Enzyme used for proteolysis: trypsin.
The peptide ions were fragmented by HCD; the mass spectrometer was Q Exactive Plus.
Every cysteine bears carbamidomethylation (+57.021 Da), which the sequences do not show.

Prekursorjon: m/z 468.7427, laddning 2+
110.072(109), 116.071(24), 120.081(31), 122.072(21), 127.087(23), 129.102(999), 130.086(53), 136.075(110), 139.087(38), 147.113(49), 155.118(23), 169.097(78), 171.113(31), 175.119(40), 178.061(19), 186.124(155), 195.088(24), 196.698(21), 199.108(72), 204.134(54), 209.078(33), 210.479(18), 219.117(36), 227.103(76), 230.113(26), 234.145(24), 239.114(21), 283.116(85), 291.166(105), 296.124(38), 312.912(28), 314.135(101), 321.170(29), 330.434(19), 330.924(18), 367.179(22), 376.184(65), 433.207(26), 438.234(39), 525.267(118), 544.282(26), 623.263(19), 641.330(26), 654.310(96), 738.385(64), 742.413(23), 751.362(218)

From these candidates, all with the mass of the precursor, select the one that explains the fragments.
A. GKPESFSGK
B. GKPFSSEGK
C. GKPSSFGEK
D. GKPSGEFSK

GKPESFSGK, candidate A. Per candidate, the matched b and y ions number 10 for A, 7 for B, 5 for C and 6 for D.

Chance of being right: 0.99
Assigned peaks:
mz,ion
120.081,Imm-F
129.102,y1-H2O+
130.086,y1-NH3+
147.113,y1+
169.097,b2-NH3+
186.124,b2+
204.134,y2+
291.166,y3+
296.124,int PES-H2O
314.135,int PES
367.179,b7++
376.184,y7++
438.234,y4+
525.267,y5+
654.310,y6+
751.362,y7+